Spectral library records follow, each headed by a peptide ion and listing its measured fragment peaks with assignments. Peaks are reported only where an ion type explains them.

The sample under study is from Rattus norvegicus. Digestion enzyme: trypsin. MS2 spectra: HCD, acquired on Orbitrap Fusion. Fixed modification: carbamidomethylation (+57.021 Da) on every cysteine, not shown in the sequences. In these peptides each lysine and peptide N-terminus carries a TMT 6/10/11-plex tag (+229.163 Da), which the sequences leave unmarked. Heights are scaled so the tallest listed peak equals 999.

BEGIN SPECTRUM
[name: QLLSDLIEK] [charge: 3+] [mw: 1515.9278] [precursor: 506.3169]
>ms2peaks
230.170;659 cleaved tag
330.234;44 a1
358.229;290 b1
376.276;354 y1
443.318;54 a2
471.313;421 b2
487.308;104 y2-18
584.397;188 b3
618.403;209 y3
671.430;67 b4
768.445;45 b5-18
786.456;999 b5
899.540;115 b6
END SPECTRUM
Assignment confidence: very strong

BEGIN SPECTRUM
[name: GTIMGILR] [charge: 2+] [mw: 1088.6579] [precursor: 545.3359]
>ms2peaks
158.092;199 y1-17
175.119;678 y1
230.170;840 cleaved tag
271.177;166 y2-17
388.241;146 b2
501.324;252 b3
632.365;202 b4
689.386;999 b5
774.476;212 a6
802.470;316 b6
END SPECTRUM
Assignment confidence: very strong

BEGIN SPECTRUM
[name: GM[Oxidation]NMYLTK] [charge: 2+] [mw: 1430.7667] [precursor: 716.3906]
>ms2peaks
230.170;576 cleaved tag
259.197;44 a1
287.192;142 b1
370.229;74 b2-64
376.276;279 y1
477.324;301 y2
484.272;230 b3-64
548.270;39 b3
590.408;190 y3
615.313;287 b4-64
684.392;999 parent-64^2
753.471;143 y4
778.376;305 b5-64
884.511;59 y5
891.460;175 b6-64
992.507;81 b7-64
998.554;79 y6
END SPECTRUM
Assignment confidence: very strong

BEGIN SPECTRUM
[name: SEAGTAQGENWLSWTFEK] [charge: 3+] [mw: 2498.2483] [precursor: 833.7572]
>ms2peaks
120.081;252 imm. F
159.091;642 imm. W
230.170;999 cleaved tag
289.207;72 a1
317.202;174 b1
376.276;622 y1
446.245;182 b2
505.319;295 y2
517.283;103 b3
574.304;127 b4
647.355;111 a5
652.388;287 y3
657.341;137 b5-18
675.352;292 b5
718.392;86 a6
728.377;69 b6-18
746.389;270 b6
753.435;280 y4
846.450;88 a7
874.448;215 b7
931.469;99 b8
939.516;79 y5
1026.546;219 y6
1060.510;150 b9
1174.553;268 b10
END SPECTRUM
Assignment confidence: very strong

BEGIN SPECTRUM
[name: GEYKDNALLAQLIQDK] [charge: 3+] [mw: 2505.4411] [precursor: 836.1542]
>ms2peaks
136.075;146 imm. Y
230.170;999 cleaved tag
313.187;101 internal LAQ
376.276;815 y1
388.240;73 a2
416.234;150 b2
491.302;276 y2
526.295;639 b5^2
583.316;605 b6^2
602.335;120 y3-17
618.835;925 b7^2
619.362;311 y3
675.377;841 b8^2
731.919;504 b9^2
732.445;185 y4
767.437;317 b10^2
831.466;228 b11^2
845.528;153 y5
1044.624;127 y7
1051.581;69 b5
1165.622;95 b6
1236.660;83 b7
1349.745;81 b8
END SPECTRUM
Assignment confidence: very strong